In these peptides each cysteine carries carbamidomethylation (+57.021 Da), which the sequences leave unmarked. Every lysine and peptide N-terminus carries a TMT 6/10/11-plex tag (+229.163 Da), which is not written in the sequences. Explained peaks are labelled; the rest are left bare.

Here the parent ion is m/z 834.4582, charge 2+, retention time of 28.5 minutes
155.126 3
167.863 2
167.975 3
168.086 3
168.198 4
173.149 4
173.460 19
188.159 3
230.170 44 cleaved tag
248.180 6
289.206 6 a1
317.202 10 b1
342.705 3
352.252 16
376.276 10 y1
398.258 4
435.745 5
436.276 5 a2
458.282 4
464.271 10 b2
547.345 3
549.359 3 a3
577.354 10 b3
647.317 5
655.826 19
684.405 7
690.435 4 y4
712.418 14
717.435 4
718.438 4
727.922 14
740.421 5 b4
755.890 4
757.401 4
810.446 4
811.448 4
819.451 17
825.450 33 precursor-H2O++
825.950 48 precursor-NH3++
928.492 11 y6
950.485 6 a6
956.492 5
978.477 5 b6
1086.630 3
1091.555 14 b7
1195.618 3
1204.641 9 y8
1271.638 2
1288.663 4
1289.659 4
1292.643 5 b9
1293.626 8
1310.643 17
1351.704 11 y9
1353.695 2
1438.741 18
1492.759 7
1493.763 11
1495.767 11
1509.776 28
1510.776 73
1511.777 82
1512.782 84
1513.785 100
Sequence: SFLYSELSNK with a sodium ion in place of a proton (+21.982 Da); the site is not settled (moderate)
Observed mass: 1666.902 Da

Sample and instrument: Sample origin: Homo sapiens. Digestion enzyme: trypsin. Spectra were acquired by HCD fragmentation; the instrument was Orbitrap Fusion.